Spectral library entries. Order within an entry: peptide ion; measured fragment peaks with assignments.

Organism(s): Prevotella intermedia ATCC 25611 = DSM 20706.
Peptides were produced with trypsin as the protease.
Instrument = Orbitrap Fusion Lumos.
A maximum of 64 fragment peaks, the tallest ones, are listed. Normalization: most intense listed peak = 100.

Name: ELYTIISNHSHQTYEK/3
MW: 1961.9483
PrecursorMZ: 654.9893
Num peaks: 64
129.102 23 y1-H2O
130.086 5 y1-NH3
136.076 80 imm. Y
147.113 17 y1
157.097 11
187.144 18
197.128 18
199.180 5
215.139 100 a2
225.123 11 b2-H2O
237.123 16 int. YT-CO
240.134 7
243.134 30 b2
247.108 12 int. YT-H2O
258.145 10 y2-H2O
265.118 18 int. YT
276.155 13 y2
360.192 16
378.202 6 a3
388.187 12 b3-H2O
439.219 12 y3
471.224 30
473.759 7
489.235 22 b4-H2O
515.241 9 y8(2+)
540.267 15 y4
556.314 7
563.749 5 y9-NH3(2+)
572.262 11 y9(2+)
584.308 12
599.267 6
606.773 6 y10-H2O(2+)
607.269 11 y10-NH3(2+)
615.778 52 y10(2+)
642.983 7
663.315 16 y11-H2O(2+)
668.324 10 y5
672.321 95 y11(2+)
709.347 4
719.858 6 y12-H2O(2+)
720.352 8 y12-NH3(2+)
728.862 63 y12(2+)
770.378 10 y13-H2O(2+)
779.386 73 y13(2+)
784.881 5
788.367 5
805.381 16 y6
843.407 5
846.974 4
851.912 13 y14-H2O(2+)
860.917 49 y14(2+)
892.414 25 y7
917.456 4 y15(2+)
1029.471 10 y8
1049.528 5
1084.446 6
1121.593 6
1122.595 6
1143.515 7 y9
1181.564 4
1197.525 4
1213.530 5 y10-NH3
1230.547 26 y10
1343.628 10 y11
Confidence in the match: 0.99

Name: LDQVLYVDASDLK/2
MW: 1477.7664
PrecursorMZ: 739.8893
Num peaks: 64
101.070 22 imm. Q
129.102 2 y1-H2O
136.075 5 imm. Y
147.112 6 y1
178.247 4
183.112 5
200.139 10 int. QV-CO
201.123 6 a2
210.123 3
213.159 4 int. VL
228.134 8 int. QV
229.118 19 b2
235.144 2
244.092 19 int. DQ
246.144 7
249.159 3 int. LY-CO
260.196 13 y2
274.103 2 int. DAS
277.154 6 int. LY
324.191 3
329.182 5 a3
339.165 3 b3-H2O
341.217 3 int. QVL
343.161 16 int. DQV
357.176 77 b3
359.229 3
371.155 4
375.223 8 y3
378.166 3 int. YVD
389.130 6 int. DASD
392.181 2
393.213 7
410.239 4
411.223 5
425.239 3
428.250 12 a4
438.234 3 b4-H2O
439.218 3 b4-NH3
449.203 3 int. YVDA
456.245 26 b4
462.255 13 y4
470.260 4
487.254 3
488.198 4
502.214 4
524.308 3
533.292 23 y5
541.333 4 a5
569.329 4 b5
601.284 2
616.828 7 y11-H2O(2+)
619.306 2
648.318 30 y6
651.261 6
732.389 2 b6
747.387 40 y7
764.345 7
910.450 94 y8
973.460 2
1023.533 100 y9
1122.601 30 y10
1233.633 4 y11-NH3
1250.653 4 y11
1365.689 4 y12
Confidence in the match: 0.99

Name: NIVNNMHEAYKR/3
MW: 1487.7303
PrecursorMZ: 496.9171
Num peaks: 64
110.071 9 imm. H
120.081 7
129.102 26
130.086 3
136.076 5 imm. Y
141.102 10
147.113 5
155.118 11
175.119 19 y1
178.246 8
183.113 12
185.165 3
187.144 4
197.092 2
200.139 100 a2
204.135 3
214.118 7 int. VN
215.139 3
228.134 16 b2
229.093 7 int. NN
233.165 12
261.161 4
262.139 3
265.155 3
293.148 4
328.161 10 int. VNN
402.212 11 y6(2+)
466.278 5 y3
467.732 6 y7(2+)
485.566 7
486.233 4
488.280 8
507.235 3
516.242 4 y8-NH3(2+)
524.752 15 y8(2+)
537.314 15 y4
564.750 7
568.268 3
572.766 3 y9-H2O(2+)
573.261 19 y9-NH3(2+)
581.775 51 y9(2+)
586.765 3
587.258 18
622.304 4 y10-H2O(2+)
622.796 11 y10-NH3(2+)
623.298 13 y10-NH3(2+) iso1
631.308 78 y10(2+)
636.300 22
666.356 23 y5
687.849 4 y11(2+)
692.842 17
693.344 18
714.374 3
732.388 15
748.360 3
750.390 7
751.397 9
803.416 34 y6
864.477 8
934.453 9 y7
962.553 3
1048.498 6 y8
1173.514 4
1483.721 3
Confidence in the match: 0.99

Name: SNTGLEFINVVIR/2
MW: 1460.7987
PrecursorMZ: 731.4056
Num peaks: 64
120.080 3 imm. F
143.117 2
157.060 4
159.076 3 int. TG
175.118 10 y1
178.247 4
185.055 6 b2-NH3
202.082 30 b2
216.098 5 int. NT
243.133 3 int. LE
254.149 5 int. TGL-H2O
257.124 4
270.144 2
272.161 6 int. TGL
283.103 2
285.119 4 b3-H2O
286.103 4 b3-NH3
288.202 8 y2
297.119 3
299.099 2
303.130 11 b3
314.144 3
315.129 2
324.129 4
325.113 4
342.140 14 b4-H2O
343.124 7 b4-NH3
360.151 9 b4
387.271 13 y3
401.203 3 int. TGLE
410.202 2
411.188 2
427.228 4
428.214 5
429.211 2
438.198 3
445.240 6 a5
455.225 5 b5-H2O
456.210 4 b5-NH3
473.235 6 b5
486.339 8 y4
548.266 2
567.241 3
584.266 3 b6-H2O
585.249 4 b6-NH3
600.382 30 y5
602.276 2 b6
621.862 4 y11-H2O(2+)
713.466 44 y6
713.887 3
714.313 2
716.948 2
722.401 2 parent-H2O(2+)
860.534 76 y7
961.503 2
971.564 7 y8-H2O
989.576 100 y8
1102.659 27 y9
1141.675 2 y10-H2O
1147.037 2
1159.679 48 y10
1159.814 2
1260.728 15 y11
1381.588 2
Confidence in the match: 0.99

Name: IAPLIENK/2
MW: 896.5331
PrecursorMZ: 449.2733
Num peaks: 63
84.080 5 imm. K-NH3
86.096 73 imm. L/I
129.102 20 y1-H2O
130.086 3 y1-NH3
136.076 1
141.102 2 int. AP-CO
147.113 8 y1
157.133 59 a2
169.097 3 int. AP
175.119 1
178.245 2
183.149 54 int. PL-CO
185.128 32 b2
199.180 4 int. LI-CO
209.092 1
211.144 44 int. PL
226.118 7
227.175 3 int. LI
243.133 5 int. IE
243.145 2 y2-H2O
244.092 1 int. EN
244.129 7 y2-NH3
261.156 35 y2
282.181 3 b3
324.228 13 int. PLI
330.690 2
336.189 1
337.150 5
339.694 2
348.700 3 y6-NH3(2+)
355.161 3
356.216 1 int. LIE
357.174 3 int. IEN
357.213 100 y6(2+)
358.161 1
367.270 2 a4
372.188 16 y3-H2O
373.171 2 y3-NH3
390.198 22 y3
392.732 2 y7(2+)
395.266 1 b4
422.239 1
425.276 4
453.271 13 int. PLIE
453.304 1
468.245 1
471.245 1
486.255 2 y4-NH3
503.282 63 y4
524.309 2
550.286 2
567.313 5 int. PLIEN
568.298 4
585.324 4
599.340 2 y5-NH3
616.366 49 y5
655.353 2
695.407 2 y6-H2O
696.393 4 y6-NH3
713.418 59 y6
767.433 1 y7-NH3
770.377 1
784.455 9 y7
Confidence in the match: 0.99